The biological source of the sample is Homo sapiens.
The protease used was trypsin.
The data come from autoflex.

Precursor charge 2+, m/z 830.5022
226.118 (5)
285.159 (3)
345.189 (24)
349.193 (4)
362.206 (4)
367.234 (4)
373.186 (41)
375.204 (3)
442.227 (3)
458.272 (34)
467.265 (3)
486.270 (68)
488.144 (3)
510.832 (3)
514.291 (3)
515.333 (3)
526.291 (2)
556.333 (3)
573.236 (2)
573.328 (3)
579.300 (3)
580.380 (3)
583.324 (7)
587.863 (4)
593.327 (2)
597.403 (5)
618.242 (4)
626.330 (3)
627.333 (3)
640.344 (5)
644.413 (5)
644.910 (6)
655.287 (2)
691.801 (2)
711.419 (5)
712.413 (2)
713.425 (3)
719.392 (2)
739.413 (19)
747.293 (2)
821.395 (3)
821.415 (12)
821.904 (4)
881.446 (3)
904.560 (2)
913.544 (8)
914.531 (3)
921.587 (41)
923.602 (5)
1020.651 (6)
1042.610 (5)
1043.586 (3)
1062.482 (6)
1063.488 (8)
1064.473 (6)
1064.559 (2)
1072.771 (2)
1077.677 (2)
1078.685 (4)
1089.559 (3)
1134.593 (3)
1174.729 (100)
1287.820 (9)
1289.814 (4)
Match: PGAFIPGVPVQPVLLR (90%)
Calculated mass: 1658.9872 Da
Share of listed intensity explained: 66%
Backbone bonds with an ion: 7 of 15
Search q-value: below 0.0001
Protein match: Lysophosphatidylcholine acyltransferase 2 (LPCAT2, Q7L5N7)
Protein positions: 234-249
Order not fixed by the main ion series: P1-A3, P9-Q11, P12-R16
Ions assigned: 226.12 [b3], 345.19 [a4], 367.23 [IPGV internal], 373.19 [b4], 486.27 [b5], 510.83 [y9++], 580.38 [y5-NH3], 583.32 [b6], 587.86 [y11++], 597.40 [y5], 640.34 [b7], 644.41 [y12++], 644.91 [y12++ 13C], 711.42 [a8], 739.41 [b8], 904.56 [y8-NH3], 921.59 [y8], 1020.65 [y9], 1077.68 [y10], 1174.73 [y11], 1287.82 [y12]